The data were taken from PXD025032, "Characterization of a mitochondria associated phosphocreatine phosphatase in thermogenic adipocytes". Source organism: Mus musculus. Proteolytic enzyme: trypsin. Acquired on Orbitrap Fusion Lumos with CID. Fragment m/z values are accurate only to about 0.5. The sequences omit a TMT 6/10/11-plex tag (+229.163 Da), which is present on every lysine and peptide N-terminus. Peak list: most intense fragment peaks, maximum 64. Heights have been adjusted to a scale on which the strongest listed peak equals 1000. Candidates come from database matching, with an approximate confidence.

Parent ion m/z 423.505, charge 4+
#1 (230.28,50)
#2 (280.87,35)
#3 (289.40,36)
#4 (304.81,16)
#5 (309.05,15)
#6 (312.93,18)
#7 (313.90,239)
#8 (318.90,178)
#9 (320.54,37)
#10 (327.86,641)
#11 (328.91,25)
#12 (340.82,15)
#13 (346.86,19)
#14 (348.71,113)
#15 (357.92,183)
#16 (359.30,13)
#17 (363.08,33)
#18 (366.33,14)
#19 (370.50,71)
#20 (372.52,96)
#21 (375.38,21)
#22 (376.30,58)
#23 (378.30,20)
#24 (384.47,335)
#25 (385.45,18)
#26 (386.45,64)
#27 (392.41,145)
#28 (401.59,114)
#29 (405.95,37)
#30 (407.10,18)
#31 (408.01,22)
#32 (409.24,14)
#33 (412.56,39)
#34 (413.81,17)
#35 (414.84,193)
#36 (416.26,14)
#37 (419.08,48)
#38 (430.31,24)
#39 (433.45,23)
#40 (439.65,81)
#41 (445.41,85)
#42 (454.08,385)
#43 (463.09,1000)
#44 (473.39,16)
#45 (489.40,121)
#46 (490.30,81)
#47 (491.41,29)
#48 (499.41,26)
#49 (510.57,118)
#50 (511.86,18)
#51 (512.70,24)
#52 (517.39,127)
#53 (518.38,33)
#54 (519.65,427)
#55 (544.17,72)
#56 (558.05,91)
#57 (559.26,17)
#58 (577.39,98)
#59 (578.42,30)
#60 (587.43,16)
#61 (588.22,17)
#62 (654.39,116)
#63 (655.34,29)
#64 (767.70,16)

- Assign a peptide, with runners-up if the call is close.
  SLSHLPLHSNK (confidence 99%)

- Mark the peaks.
  376.30 = y1, 577.39 = y3, 357.92 = y4^2, 463.09 = y6^2, 519.65 = y7^2, 392.41 = y8^3, 430.31 = b2, 517.39 = b3, 654.39 = b4, 327.86 = b4^2, 384.47 = b5^2, 558.05 = b8^2, 372.52 = b8^3, 401.59 = b9^3, 439.65 = b10^3, 510.57 = y7-18^2, 499.41 = b3-18, 489.40 = b7^2 or a3, 518.38 = b3+i, 578.42 = y3+i, 655.34 = b4+i

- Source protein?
  Transmembrane protein 106B (Tmem106b, Q80X71), residues 4 to 14.

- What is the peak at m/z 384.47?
  The peak at m/z 384.47 comes from b5^2, that is, the first 5 residues (SLSHL), charge 2+.